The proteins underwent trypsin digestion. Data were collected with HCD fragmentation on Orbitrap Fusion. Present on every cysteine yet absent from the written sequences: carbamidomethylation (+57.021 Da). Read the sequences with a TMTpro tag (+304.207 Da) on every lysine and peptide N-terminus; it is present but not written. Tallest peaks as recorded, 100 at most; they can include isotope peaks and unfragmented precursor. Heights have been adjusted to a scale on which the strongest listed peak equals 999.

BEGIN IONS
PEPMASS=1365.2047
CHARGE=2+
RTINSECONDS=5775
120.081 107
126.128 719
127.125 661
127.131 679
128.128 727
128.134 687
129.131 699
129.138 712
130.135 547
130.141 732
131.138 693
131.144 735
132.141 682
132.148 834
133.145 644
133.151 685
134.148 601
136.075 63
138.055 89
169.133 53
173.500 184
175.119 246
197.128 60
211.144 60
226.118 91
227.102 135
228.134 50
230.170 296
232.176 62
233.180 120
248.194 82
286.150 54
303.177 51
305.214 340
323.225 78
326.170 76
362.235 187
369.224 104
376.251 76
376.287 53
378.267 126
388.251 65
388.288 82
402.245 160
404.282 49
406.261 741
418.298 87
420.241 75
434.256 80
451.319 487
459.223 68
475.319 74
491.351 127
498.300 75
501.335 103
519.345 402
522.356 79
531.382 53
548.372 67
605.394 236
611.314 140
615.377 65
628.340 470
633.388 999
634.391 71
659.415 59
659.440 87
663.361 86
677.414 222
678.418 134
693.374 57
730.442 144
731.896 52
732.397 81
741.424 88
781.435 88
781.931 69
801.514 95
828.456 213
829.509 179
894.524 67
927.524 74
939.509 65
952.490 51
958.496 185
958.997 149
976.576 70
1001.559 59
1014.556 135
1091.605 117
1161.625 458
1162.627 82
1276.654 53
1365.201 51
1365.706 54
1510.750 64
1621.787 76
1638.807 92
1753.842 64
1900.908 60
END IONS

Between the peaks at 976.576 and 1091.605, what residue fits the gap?
Subtraction gives 115.029, which matches the residue mass of aspartate (D) (115.027).

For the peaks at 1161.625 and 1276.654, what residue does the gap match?
That is a gap of 115.029, so it matches aspartate (D) (residue mass 115.027).

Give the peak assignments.
y1 = 175.119; y2 = 303.177; y3 = 402.245; y5 = 628.340; y6 = 741.424; y7 = 828.456; y8 = 927.524; y9 = 1014.556; y10 = 1161.625; y11 = 1276.654; y13 = 1510.750; y14 = 1638.807; y15 = 1753.842; y16 = 1900.908; b1 = 406.261; b2 = 519.345; b3 = 633.388; b4 = 730.442; b5 = 829.509; b6 = 976.576; b7 = 1091.605; y2-NH3 = 286.150; y5-NH3 = 611.314; y14-NH3 = 1621.787; b2-H2O = 501.335; b3-H2O = 615.377; a1 = 378.267; a2 = 491.351; a3 = 605.394; a5 = 801.514; prec²⁺ = 1365.201; int. PV-CO = 169.133; int. PV = 197.128; int. LP = 211.144; int. PE = 227.102; int. LN = 228.134; int. PEV = 326.170; int. PVFD = 459.223; imm. F = 120.081; intact tag = 305.214; reporter = 126.128; reporter = 127.125; reporter = 127.131; reporter = 128.128; reporter = 128.134; reporter = 129.131; reporter = 129.138; reporter = 130.135; reporter = 130.141; reporter = 131.138; reporter = 131.144; reporter = 132.141; reporter = 132.148; reporter = 133.145; reporter = 133.151; reporter = 134.148; b3 13C = 634.391; y10 13C = 1162.627; prec²⁺ 13C = 1365.706

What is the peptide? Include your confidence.
TLNPVFDQSFDFSVSLPEVQR 0.99

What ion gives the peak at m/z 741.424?
Ion y6 is the peak at m/z 741.424: the last 6 residues (LPEVQR), charge 1+.

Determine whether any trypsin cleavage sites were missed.
No, none.

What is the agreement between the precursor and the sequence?
-3.1 ppm, based on a calculated m/z of 1365.2089.